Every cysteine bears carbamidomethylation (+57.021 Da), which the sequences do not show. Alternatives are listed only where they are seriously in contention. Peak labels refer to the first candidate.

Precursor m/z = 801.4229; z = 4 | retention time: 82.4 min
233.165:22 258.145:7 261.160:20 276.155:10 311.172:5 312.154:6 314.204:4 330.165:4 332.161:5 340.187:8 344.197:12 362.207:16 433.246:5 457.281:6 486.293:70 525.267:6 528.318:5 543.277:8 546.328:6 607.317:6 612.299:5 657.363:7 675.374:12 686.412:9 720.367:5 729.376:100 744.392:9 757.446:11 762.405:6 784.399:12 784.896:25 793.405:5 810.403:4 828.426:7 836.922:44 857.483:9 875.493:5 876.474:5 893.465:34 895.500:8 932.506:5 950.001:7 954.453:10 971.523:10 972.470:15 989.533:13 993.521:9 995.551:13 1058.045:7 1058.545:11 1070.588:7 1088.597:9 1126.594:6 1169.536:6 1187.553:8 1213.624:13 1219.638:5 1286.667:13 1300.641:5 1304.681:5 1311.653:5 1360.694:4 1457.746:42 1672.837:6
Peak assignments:
a2+ 233.165
y2-H2O+ 258.145
b2+ 261.160
y2+ 276.155
int. ESL-H2O 312.154
int. SLI 314.204
int. ESL 330.165
int. PFS 332.161
int. PLE 340.187
b3-H2O+ 344.197
b3+ 362.207
int. FTLA 433.246
b4-H2O+ 457.281
y4+ 486.293
b5-H2O+ 528.318
b5+ 546.328
y11++ 607.317
b6-H2O+ 657.363
b6+ 675.374
y6+ 686.412
y13-H2O++ 720.367
y13++ 729.376
b7-H2O+ 744.392
y7+ 757.446
b7+ 762.405
y14-H2O++ 784.399
y14-NH3++ 784.896
y14++ 793.405
y15++ 836.922
b8-H2O+ 857.483
b8+ 875.493
y16++ 893.465
b9+ 932.506
y17++ 950.001
b10-H2O+ 971.523
b10+ 989.533
y18++ 993.521
y9+ 995.551
y19++ 1058.045
y19++ M+1 1058.545
b11-H2O+ 1070.588
b11+ 1088.597
y10+ 1126.594
y11+ 1213.624
b13-H2O+ 1286.667
b13+ 1304.681
y12+ 1360.694
y13+ 1457.746
y15+ 1672.837
Peptide: LFTLAESLGGVESLISQPFSMTHASIPLEK (0.99)
Formula: C145H232N34O45S
Calculated mass: 3201.6632 Da
Error: -0.2 ppm
Explained intensity: 87%
Cleavages seen: 23 of 29
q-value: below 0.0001
Order not shown by the fragments: L1-F2, L4-A5, T22-H23, S25-I26, P27-L28, E29-K30

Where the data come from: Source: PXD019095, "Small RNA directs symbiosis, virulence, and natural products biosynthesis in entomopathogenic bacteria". This sample is of Photorhabdus laumondii origin. The enzyme used for digestion was trypsin. Spectrometer: Q Exactive.